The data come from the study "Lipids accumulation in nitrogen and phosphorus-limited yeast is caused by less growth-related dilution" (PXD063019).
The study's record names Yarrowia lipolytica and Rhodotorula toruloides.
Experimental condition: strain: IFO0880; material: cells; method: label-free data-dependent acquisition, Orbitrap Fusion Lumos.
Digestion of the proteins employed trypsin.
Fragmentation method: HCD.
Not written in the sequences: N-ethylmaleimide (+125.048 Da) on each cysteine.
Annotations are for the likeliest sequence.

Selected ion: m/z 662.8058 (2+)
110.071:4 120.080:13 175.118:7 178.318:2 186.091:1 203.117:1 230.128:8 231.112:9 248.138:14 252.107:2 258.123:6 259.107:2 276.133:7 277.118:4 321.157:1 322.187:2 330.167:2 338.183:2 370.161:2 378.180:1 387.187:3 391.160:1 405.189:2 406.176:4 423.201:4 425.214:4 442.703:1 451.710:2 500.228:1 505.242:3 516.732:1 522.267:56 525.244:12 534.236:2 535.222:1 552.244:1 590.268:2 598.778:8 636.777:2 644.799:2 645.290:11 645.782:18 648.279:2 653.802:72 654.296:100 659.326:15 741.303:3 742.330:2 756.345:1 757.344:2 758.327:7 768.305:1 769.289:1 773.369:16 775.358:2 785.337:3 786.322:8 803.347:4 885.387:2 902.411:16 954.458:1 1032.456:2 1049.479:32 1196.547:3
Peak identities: y1 +R = 175.12, y2 +Y = 338.18, y3 +S = 425.21, y4 +P = 522.27, y5 +H = 659.33, y5^2 = 330.17, y6 +N = 773.37, y6^2 = 387.19, y7 +E = 902.41, y7^2 = 451.71, y8 +F = 1049.48, y8^2 = 525.24, y9 +F = 1196.55, y9^2 = 598.78, b2 +QF = 276.13, b3 +F = 423.20, b4 +E = 552.24, b6 +NH = 803.35, y2-NH3 = 321.16, y4-NH3 = 505.24, y6-NH3 = 756.35, y6-H2O^2 = 378.18, y7-NH3 = 885.39, y7-H2O^2 = 442.70, y8-NH3 = 1032.46, y8-NH3^2 = 516.73, y9-NH3^2 = 590.27, b2-H2O = 258.12, b2-NH3 = 259.11, b3-H2O = 405.19, b3-NH3 = 406.18, b4-H2O = 534.24, b4-NH3 = 535.22, b5-H2O = 648.28, b6-H2O = 785.34, b6-NH3 = 786.32, a2 = 248.14, precursor-H2O^2 = 653.80, precursor-NH3^2 = 654.30, int. NH = 252.11, int. FE = 277.12, int. FEN = 391.16, immonium H = 110.07, immonium F = 120.08
Interpretation: QFFENHPSYR (secure, 99%)
Calculated mass: 1323.5996 Da
Precursor error: -2.0 ppm
Explained intensity: 85%
Bond coverage: 9 of 9